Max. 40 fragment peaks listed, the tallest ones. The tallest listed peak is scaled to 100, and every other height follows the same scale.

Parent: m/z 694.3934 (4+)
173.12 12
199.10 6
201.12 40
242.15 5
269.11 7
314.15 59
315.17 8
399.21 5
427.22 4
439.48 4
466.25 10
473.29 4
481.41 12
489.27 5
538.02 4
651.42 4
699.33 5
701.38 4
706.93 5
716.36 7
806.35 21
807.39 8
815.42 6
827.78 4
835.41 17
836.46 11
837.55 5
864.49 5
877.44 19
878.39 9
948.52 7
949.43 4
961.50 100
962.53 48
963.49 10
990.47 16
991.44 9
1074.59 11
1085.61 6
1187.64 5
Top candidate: none found
Neutral mass: 2773.544 Da

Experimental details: The sample was sourced from Homo sapiens. These spectra were measured on Orbitrap Fusion. Fragment m/z values are accurate only to about 0.5.